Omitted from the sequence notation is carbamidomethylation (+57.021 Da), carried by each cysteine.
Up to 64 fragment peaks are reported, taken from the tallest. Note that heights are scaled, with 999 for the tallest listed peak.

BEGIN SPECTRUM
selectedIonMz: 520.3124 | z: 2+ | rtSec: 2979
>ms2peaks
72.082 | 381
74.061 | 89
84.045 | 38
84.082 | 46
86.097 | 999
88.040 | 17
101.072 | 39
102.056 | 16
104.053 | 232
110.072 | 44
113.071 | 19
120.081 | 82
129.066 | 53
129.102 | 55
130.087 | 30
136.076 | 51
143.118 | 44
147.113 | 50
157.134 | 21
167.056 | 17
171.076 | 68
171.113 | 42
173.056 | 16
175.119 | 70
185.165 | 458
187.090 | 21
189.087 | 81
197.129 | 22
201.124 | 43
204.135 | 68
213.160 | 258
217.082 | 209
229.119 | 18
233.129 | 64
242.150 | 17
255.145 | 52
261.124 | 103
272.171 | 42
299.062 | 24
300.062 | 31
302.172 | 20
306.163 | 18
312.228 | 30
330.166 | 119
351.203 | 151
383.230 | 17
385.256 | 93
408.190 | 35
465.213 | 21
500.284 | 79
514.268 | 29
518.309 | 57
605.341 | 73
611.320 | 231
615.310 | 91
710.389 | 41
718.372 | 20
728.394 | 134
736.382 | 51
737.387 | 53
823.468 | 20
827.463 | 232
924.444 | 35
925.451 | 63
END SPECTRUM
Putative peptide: VIVLDDLPR (confidence 99%)
Mods: none
Mass error: +2.8 ppm
Intensity explained: 53%
Bonds covered: 7 of 8
Order taken from the database: V1-I2
What each peak is:
| m/z | ion |
|---|---|
| 175.119 | y1 |
| 272.171 | y2 |
| 385.256 | y3 |
| 500.284 | y4 |
| 615.310 | y5 |
| 728.394 | y6 |
| 827.463 | y7 |
| 213.160 | b2 |
| 312.228 | b3 |
| 255.145 | y2-NH3 |
| 710.389 | y6-H2O |
| 185.165 | a2 |
| 201.124 | LD-CO internal |
| 229.119 | LD internal |
| 72.082 | imm. V |
| 86.097 | imm. L/I |
| 88.040 | imm. D |
Probable second peptide in the scan: TDLVPYFGK (2+), giving y1 147.113, y2 204.135, b2 217.082, b3 330.166, y3 351.203, y4 514.268, y5 611.320, y7 823.468

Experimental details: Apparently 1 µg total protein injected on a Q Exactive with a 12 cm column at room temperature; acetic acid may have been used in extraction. Proteolysis: trypsin. Precursor fragmentation: HCD.